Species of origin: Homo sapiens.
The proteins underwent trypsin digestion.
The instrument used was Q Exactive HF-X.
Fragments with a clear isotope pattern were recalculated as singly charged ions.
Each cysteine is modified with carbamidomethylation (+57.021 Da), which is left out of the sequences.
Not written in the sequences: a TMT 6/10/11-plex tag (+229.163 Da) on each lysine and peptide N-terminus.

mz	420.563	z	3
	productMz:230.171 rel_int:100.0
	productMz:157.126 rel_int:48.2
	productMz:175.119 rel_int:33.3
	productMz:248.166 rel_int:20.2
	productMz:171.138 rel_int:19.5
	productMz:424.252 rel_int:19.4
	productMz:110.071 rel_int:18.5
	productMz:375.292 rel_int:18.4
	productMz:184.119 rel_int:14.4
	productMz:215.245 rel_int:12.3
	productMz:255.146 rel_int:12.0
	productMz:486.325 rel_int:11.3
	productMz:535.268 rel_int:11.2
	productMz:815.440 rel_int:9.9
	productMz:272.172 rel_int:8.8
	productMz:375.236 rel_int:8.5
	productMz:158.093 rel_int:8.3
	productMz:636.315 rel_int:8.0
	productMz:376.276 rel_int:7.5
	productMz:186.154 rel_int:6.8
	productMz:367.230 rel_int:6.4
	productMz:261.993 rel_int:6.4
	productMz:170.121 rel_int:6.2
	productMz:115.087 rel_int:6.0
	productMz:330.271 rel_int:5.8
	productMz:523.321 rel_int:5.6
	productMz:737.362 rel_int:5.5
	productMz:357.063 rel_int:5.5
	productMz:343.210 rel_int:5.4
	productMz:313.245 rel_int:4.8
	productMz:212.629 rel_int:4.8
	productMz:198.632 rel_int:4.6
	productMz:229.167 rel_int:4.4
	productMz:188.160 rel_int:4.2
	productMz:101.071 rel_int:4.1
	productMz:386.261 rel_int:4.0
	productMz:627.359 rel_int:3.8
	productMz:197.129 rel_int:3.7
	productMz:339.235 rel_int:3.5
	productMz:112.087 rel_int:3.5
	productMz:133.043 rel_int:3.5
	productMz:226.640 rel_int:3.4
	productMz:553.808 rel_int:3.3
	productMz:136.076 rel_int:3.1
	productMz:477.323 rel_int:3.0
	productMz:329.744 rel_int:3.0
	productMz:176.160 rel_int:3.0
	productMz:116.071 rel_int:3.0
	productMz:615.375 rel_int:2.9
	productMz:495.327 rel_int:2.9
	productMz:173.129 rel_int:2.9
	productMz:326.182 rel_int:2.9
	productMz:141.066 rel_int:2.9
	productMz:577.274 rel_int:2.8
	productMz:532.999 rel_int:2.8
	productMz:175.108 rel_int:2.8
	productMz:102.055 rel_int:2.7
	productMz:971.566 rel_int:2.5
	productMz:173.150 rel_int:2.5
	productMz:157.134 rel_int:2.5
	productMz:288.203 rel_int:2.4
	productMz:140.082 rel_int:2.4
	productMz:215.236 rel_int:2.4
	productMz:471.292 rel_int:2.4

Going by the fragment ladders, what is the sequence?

The precursor sits at m/z 420.563 with charge 3+, so the neutral mass is 1258.667 Da.

The y series goes from the C-terminus, and its starting value is water plus a proton (19.018):
y1 175.119: +156.101 = R
y2 288.203: +113.084 = L/I
y3 375.236: +87.033 = S
y4 535.268: +160.032 = C(+57.02)
y5 636.315: +101.047 = T
y6 737.362: +101.047 = T
From: last y ion; to: whole peptide (MH+); difference: 522.31 = a gap that may be H + R, after taking off the terminal +229.16 (this step gives no order)

The b ions, taken from the N-terminus, build up from a proton (1.007):
b1 367.230: +366.223 = H with the terminal +229.16
b2 424.252: +57.022 = G
b3 523.321: +99.069 = V

With a calculated mass of 1258.665 Da, HGVTTCSLR is the matched peptide. Note that the steps do not separate L from I.

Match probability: 99%
Peak labels: 230.171 whole tag | 175.119 y1+ | 424.252 b2+ | 110.071 Imm-H | 184.119 b1++ | 535.268 y4+ | 375.236 y3+ | 158.093 y1-NH3+ | 636.315 y5+ | 367.230 b1+ | 523.321 b3+ | 737.362 y6+ | 212.629 b2++ | 339.235 a1+ | 112.087 Imm-R-NH3 | 133.043 Imm-C(cam) | 495.327 a3+ | 288.203 y2+